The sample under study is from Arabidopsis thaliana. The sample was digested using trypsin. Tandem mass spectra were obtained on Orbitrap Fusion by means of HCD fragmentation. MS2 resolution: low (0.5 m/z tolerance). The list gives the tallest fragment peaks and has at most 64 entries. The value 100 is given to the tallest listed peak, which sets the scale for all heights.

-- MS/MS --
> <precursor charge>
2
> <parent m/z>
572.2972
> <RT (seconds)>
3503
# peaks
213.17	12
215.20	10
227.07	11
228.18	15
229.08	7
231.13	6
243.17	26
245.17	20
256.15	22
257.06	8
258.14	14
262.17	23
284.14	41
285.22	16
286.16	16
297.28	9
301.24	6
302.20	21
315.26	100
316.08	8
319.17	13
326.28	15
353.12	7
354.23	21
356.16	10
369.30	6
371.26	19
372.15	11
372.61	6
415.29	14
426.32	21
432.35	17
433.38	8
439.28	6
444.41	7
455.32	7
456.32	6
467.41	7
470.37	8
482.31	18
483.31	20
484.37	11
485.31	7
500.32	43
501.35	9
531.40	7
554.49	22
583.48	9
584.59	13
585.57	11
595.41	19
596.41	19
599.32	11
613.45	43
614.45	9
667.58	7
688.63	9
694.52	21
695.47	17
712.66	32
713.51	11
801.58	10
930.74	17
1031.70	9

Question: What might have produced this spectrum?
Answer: QELEIVLGNE (very strong)

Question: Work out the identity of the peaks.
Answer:
262.17 → y2
319.17 → y3
432.35 → y4
531.40 → y5
258.14 → b2
371.26 → b3
500.32 → b4
613.45 → b5
712.66 → b6
245.17 → y2-NH3
301.24 → y3-H2O
302.20 → y3-NH3
415.29 → y4-NH3
354.23 → b3-NH3
482.31 → b4-H2O
483.31 → b4-NH3
595.41 → b5-H2O
596.41 → b5-NH3
694.52 → b6-H2O
501.35 → b4 M+1
614.45 → b5 M+1
713.51 → b6 M+1

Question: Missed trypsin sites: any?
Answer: Count: 0.

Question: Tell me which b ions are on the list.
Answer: b2, b3, b4, b5 and b6.

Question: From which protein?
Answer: Protein mago nashi homolog (MAGO, O23676), residues 90 to 99 (other genes whose proteins hold it: 1).